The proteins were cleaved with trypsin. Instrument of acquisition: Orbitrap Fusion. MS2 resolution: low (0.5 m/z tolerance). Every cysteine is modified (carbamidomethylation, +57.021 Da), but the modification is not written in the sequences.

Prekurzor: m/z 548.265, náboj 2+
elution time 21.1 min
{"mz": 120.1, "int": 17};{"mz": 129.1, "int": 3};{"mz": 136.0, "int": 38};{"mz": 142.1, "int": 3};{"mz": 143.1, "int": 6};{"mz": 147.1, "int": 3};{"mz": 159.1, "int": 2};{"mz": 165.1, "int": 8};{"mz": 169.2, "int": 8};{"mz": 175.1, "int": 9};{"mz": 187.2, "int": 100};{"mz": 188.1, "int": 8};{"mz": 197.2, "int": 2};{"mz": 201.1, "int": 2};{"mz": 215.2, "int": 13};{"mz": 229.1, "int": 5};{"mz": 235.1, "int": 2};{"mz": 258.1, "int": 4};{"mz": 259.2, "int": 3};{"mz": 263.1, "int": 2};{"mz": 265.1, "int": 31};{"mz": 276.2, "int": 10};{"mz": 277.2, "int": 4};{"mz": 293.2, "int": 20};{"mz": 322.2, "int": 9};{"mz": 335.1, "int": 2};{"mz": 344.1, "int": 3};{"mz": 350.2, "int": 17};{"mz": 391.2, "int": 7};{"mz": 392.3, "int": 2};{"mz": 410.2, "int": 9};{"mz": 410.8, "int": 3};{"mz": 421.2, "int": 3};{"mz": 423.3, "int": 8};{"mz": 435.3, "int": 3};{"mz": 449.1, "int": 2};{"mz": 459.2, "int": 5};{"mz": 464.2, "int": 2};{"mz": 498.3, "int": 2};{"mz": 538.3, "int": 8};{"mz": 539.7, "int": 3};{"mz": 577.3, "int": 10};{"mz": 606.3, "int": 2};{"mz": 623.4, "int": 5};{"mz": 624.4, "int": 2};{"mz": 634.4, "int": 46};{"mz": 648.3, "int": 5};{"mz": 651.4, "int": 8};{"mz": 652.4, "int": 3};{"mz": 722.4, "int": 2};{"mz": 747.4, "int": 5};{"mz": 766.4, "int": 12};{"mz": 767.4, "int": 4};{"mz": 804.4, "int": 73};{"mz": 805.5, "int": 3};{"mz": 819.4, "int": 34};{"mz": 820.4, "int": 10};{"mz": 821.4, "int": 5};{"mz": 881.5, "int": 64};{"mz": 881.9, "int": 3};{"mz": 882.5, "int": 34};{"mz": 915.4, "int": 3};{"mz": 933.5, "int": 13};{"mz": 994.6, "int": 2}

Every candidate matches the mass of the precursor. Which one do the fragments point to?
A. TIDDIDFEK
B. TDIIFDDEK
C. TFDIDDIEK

Choose A, TIDDIDFEK. The b and y ions that match come to 10 for A, 6 for B and 4 for C.

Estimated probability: 0.99
Annotation:
120.1 imm(F)
129.1 y(1)-H2O
147.1 y(1)
187.2 a(2)
197.2 b(2)-H2O
215.2 b(2)
258.1 y(2)-H2O
276.2 y(2)
423.3 y(3)
538.3 y(4)
634.4 y(5)-NH3
651.4 y(5)
652.4 y(5) isotope
766.4 y(6)
767.4 y(6) isotope
881.5 y(7)
994.6 y(8)